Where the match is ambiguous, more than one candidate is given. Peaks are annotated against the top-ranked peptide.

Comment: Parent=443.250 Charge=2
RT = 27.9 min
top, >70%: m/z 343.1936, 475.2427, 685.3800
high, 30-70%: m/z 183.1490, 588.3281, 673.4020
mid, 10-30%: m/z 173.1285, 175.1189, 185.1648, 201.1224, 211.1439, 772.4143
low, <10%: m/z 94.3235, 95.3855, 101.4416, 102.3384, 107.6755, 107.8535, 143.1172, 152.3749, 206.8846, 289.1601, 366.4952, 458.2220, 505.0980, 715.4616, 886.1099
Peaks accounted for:
- y3, 475.2427
- y5, 685.3800
- y5^2, 343.1936
- internal-PI-28, 183.1490
- y4, 588.3281
- a2, 173.1285
- internal-PI, 211.1439
- b2, 201.1224
- y1, 175.1189
- y6, 772.4143
- y3-17, 458.2220
- y2, 289.1601
Matches:
1. LSPIWNR (99%)
Backbone bonds with an ion: 6 of 6
From protein: Uncharacterized protein (FEAC_20380, A0A0D8FSQ8)
Location: 236-242
Protein's organism: Ferrimicrobium acidiphilum
Order taken from the database: none

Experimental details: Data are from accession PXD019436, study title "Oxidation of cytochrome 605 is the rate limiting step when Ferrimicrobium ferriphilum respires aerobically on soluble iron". The material is from Ferrimicrobium acidiphilum DSM 19497. Enzyme used for proteolysis: trypsin. Run on Orbitrap Fusion, fragmented with HCD.